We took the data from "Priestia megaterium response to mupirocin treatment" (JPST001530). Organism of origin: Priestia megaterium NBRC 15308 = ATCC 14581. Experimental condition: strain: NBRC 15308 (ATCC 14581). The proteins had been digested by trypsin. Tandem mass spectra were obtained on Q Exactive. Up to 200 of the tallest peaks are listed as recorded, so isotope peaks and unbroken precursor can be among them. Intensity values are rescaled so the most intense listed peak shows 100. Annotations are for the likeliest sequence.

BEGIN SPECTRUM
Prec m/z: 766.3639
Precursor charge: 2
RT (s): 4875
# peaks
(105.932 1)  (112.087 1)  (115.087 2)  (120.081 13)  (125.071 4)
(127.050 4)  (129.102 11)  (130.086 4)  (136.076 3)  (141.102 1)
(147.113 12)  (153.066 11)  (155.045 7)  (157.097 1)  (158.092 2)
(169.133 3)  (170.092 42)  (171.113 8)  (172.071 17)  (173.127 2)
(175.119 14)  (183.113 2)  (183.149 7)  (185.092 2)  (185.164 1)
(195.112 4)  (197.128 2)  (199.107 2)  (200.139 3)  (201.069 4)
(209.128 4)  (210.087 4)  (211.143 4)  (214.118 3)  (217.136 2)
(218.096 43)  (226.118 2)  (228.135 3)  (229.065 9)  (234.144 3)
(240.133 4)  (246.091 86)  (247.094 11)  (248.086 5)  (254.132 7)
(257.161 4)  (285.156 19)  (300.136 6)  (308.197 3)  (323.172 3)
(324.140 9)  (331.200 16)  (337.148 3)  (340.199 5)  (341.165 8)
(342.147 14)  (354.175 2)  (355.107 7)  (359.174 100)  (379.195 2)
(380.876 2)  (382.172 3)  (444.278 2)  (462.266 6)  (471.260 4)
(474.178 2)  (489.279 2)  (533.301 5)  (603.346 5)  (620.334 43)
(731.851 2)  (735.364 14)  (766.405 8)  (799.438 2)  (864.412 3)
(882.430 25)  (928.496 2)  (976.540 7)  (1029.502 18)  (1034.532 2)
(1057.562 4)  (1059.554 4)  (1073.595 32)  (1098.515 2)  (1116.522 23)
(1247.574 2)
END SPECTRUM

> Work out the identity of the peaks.
y1 +R 175.119; y4 +SSI 462.266; y5 +A 533.301; y6 +S 620.334; y7 +D 735.364; y8 +F 882.430; y9 +F 1029.502; y10 +S 1116.522; y11 +M 1247.574; b2 +IG 171.113; b3 +N 285.156; y1-NH3 158.092; y7-H2O²⁺ 359.174; y8-H2O 864.412; y10-H2O 1098.515; a3 257.161; imm(R-NH3) 112.087; imm(F) 120.081

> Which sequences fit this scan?
IGNMSFFDSASSIR
Estimated probability: 99%